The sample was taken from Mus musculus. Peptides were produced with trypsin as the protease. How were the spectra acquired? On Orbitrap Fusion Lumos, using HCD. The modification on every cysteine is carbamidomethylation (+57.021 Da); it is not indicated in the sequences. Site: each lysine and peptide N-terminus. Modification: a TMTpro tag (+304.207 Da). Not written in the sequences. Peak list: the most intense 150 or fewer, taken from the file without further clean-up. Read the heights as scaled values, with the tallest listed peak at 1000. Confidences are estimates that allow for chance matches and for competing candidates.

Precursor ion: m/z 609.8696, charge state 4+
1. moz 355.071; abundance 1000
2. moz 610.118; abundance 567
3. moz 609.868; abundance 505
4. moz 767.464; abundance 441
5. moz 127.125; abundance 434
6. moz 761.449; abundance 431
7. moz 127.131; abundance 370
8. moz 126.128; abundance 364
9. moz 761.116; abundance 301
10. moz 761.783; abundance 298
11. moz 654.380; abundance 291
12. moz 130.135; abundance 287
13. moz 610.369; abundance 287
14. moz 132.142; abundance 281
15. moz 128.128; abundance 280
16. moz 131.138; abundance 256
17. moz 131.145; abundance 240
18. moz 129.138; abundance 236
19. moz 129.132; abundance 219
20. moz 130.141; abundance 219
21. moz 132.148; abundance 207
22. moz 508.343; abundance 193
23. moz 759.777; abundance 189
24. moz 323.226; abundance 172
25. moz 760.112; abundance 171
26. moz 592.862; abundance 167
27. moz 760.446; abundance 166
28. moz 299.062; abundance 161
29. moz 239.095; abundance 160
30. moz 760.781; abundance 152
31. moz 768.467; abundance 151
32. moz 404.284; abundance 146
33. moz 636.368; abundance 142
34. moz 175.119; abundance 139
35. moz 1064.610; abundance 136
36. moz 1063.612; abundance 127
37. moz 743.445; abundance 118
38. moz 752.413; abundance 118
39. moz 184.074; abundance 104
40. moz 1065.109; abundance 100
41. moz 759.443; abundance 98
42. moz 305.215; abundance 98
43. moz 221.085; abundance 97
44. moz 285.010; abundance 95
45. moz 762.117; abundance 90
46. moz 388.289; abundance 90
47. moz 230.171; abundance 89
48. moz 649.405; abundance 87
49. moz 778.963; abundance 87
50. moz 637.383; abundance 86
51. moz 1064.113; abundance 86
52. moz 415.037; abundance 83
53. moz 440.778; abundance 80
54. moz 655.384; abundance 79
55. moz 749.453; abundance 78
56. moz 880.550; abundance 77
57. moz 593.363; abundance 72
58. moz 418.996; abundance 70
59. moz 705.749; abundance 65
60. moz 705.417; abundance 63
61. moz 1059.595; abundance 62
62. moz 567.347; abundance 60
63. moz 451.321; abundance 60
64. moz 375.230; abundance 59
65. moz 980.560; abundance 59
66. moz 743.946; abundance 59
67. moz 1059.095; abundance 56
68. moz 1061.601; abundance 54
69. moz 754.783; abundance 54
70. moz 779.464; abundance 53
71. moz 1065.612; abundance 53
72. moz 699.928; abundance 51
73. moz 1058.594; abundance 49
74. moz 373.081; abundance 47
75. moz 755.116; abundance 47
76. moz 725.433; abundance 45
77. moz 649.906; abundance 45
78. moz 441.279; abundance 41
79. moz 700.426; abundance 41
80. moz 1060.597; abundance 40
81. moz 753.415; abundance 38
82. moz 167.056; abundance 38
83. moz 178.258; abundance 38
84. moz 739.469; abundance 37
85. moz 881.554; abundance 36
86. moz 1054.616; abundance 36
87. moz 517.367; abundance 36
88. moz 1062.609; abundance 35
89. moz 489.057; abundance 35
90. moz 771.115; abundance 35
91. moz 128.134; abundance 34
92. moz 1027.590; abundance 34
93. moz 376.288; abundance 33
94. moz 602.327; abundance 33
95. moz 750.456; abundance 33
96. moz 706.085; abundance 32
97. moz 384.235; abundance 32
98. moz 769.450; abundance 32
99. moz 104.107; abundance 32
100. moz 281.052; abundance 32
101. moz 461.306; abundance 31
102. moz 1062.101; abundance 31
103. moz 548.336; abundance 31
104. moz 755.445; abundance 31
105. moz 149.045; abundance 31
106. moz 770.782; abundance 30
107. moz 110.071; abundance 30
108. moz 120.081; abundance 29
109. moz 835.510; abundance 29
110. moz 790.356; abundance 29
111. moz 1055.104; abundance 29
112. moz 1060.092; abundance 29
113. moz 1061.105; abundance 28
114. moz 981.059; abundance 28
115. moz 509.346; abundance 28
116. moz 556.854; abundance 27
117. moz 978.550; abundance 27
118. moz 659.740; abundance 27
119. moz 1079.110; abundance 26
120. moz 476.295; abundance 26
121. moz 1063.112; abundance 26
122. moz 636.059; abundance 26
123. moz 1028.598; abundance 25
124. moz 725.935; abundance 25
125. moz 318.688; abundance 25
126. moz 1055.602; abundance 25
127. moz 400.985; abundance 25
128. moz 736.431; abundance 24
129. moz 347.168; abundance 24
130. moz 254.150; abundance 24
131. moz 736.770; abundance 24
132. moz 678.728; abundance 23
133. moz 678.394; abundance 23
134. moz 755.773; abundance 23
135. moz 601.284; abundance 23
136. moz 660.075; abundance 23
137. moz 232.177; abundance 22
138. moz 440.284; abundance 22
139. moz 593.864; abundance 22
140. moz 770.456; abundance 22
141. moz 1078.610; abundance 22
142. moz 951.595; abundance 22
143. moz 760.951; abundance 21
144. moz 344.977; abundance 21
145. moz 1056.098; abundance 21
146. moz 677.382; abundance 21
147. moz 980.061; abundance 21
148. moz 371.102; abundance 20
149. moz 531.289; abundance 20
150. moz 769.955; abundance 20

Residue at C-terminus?
K, lysine.

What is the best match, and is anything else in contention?
VYSILASTLKDEGK
Chance of being right: 99%

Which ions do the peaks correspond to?
reporter (126.128), reporter (127.125), reporter (127.131), reporter (128.128), reporter (128.134), reporter (129.132), reporter (129.138), reporter (130.135), reporter (130.141), reporter (131.138), reporter (131.145), reporter (132.142), reporter (132.148), whole tag (305.215), a1 (376.288), b1 (404.284), y1 (451.321), y2 (508.343), y2 iso1 (509.346), b2 (567.347), y5²⁺ (592.862), y5²⁺ iso1 (593.363), y5²⁺ iso2 (593.864), prec⁴⁺ (609.868), prec⁴⁺ iso1 (610.118), prec⁴⁺ iso2 (610.369), b3-H2O (636.368), y3 (637.383), y6²⁺ (649.405), y6²⁺ iso1 (649.906), b3 (654.380), b3 iso1 (655.384), int. KDE (677.382), y13³⁺ (678.394), y13³⁺ iso1 (678.728), y7²⁺ (699.928), y7²⁺ iso1 (700.426), a4 (739.469), y8²⁺ (743.445), y8²⁺ iso1 (743.946), b4-H2O (749.453), b4-H2O iso1 (750.456), y4 (752.413), y4 iso1 (753.415), b4 (767.464), b4 iso1 (768.467), y9²⁺ (778.963), y9²⁺ iso1 (779.464), y10²⁺ (835.510), b5 (880.550), b5 iso1 (881.554)

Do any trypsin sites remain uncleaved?
1 missed, following K10.

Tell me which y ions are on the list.
y1, y2, y3, y4, y5, y6, y7, y8, y9, y10 and y13.